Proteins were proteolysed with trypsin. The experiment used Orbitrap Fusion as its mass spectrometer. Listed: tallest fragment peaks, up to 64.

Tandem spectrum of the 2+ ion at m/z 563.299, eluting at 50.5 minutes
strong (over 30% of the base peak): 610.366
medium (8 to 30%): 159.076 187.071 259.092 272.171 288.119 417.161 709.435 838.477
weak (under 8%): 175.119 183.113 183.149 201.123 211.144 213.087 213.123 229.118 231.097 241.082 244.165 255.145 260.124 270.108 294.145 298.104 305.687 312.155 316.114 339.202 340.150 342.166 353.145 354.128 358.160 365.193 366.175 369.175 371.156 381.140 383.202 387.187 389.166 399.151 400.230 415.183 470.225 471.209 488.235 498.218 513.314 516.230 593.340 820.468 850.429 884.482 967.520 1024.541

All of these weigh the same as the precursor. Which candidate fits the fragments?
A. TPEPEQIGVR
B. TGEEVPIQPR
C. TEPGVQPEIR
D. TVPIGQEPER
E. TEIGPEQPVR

B, i.e. TGEEVPIQPR.

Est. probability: 99%
Assigned peaks:
y_5	610.366
b_2	159.076
b_4	417.161
b_3	288.119
y_6	709.435
y_7	838.477
int EE	259.092
y_2	272.171
int GE	187.071
int PIQ	339.202
int GEE	316.114
y_5^2	305.687
b_4-H2O	399.151
int EE-H2O	241.082
y_2-NH3	255.145
b_3-H2O	270.108
y_5-NH3	593.340
y_3	400.230
int PI-CO	183.149
y_8	967.520
a_5	488.235
y_4	513.314
int EEV	358.160
int PI	211.144
a_4	389.166
y_1	175.119
y_9	1024.541
b_5	516.230
int EEV-H2O	340.150
int EV-CO	201.123
a_3	260.124
int EE-CO	231.097
int EV	229.118
b_5-H2O	498.218
y_3-NH3	383.202
y_7-H2O	820.468
int GEE-H2O	298.104
int GEEV	415.183